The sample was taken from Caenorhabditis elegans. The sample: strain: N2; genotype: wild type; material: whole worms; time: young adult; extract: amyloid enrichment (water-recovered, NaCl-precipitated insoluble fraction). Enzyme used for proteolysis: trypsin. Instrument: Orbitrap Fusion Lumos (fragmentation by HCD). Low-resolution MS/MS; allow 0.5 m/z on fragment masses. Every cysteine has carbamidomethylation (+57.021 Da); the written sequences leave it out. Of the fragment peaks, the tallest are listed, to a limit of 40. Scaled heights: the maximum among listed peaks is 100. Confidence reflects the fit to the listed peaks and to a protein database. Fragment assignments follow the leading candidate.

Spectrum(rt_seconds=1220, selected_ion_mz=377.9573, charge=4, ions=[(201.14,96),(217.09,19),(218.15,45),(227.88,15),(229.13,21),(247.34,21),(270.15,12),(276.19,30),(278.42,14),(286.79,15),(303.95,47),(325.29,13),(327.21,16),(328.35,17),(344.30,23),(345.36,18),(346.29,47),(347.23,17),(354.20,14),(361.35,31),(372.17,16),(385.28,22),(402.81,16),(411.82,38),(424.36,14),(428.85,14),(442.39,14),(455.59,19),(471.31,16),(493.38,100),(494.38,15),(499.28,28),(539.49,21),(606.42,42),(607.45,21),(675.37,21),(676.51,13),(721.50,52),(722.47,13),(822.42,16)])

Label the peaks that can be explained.
218.15 y2 | 346.29 y3 | 493.38 y4 | 247.34 y4(2+) | 606.42 y5 | 721.50 y6 | 361.35 y6(2+) | 822.42 y7 | 411.82 y7(2+) | 229.13 b2 | 385.28 b3 | 499.28 b4 | 344.30 b6(2+) | 402.81 y7-H2O(2+) | 201.14 a2 | 471.31 a4 | 303.95 y8(3+) or y5(2+) | 494.38 y4 isotope | 607.45 y5 isotope | 722.47 y6 isotope

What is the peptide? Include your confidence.
DLRNTSTDLFKAK, 99%